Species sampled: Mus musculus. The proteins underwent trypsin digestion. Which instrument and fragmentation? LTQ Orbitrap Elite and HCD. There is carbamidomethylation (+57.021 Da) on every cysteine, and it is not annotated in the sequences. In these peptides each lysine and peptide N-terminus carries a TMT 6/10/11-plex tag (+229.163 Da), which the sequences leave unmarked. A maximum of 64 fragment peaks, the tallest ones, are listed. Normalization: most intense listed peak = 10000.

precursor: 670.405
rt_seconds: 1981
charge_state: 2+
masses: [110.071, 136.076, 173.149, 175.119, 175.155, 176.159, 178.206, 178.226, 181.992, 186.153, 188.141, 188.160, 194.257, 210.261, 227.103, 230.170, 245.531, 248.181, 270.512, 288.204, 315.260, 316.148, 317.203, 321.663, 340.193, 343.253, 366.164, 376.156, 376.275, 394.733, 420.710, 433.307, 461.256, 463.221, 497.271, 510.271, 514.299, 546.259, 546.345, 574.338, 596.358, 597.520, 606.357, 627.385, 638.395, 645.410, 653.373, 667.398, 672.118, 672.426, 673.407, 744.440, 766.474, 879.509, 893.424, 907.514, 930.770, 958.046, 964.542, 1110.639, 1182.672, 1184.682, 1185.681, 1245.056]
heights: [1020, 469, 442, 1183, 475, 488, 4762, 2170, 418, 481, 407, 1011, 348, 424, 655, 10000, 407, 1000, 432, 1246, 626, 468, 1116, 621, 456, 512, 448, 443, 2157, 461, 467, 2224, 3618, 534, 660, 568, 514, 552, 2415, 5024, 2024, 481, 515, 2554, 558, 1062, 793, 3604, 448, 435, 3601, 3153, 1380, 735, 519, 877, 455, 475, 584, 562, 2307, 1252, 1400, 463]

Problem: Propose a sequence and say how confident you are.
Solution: SGSLVAYGK (0.99)

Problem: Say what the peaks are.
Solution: {"y1 +K": 376.275, "y3 +YG": 596.358, "y4 +A": 667.398, "y5 +V": 766.474, "b1 +S": 317.203, "b3 +GS": 461.256, "b4 +L": 574.338, "b5 +V": 673.407, "b6 +A": 744.440, "b7 +Y": 907.514, "b8 +G": 964.542, "a4": 546.345, "a5": 645.410, "a7": 879.509, "imm Y": 136.076, "intact tag": 230.170}

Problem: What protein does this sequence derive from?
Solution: NAD(P) transhydrogenase, mitochondrial (Nnt, Q61941), residues 754 to 762.

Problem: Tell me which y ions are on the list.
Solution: y1, y3, y4 and y5.